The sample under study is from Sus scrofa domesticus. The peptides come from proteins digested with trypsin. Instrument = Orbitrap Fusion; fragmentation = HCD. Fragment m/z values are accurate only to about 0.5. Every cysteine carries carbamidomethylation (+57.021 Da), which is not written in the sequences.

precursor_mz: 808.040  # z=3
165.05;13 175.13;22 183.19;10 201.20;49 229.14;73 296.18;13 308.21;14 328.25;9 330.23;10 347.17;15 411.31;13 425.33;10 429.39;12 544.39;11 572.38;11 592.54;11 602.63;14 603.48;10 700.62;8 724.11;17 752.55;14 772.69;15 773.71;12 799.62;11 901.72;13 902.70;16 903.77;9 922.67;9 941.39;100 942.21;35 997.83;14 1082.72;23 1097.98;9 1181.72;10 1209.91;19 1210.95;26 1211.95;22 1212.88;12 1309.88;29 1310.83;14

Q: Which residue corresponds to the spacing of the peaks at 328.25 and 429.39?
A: The gap comes to 101.14. The residue that fits is threonine (T), residue mass 101.05.

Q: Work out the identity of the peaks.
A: 175.13 is y1 | 201.20 is a2 | 229.14 is b2 | 328.25 is b3 | 411.31 is b4-H2O | 429.39 is b4 | 592.54 is y5 | 724.11 is y13++ | 752.55 is y6 | 922.67 is y8 | 941.39 is y17++ | 997.83 is y18++ | 1082.72 is y9 | 1097.98 is y20++ | 1181.72 is y10 | 1309.88 is y12 | 1310.83 is y12 13C

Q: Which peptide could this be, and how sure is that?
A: VEVTLPSSYHGAVCGLCGNMDR
Estimated probability: 99%

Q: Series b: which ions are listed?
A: b2, b3 and b4.

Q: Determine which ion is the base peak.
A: The signal at m/z 941.39 is annotated y17++: the last 17 residues (PSSYHGAVCGLCGNMDR), charge 2+.

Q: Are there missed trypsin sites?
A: It has none.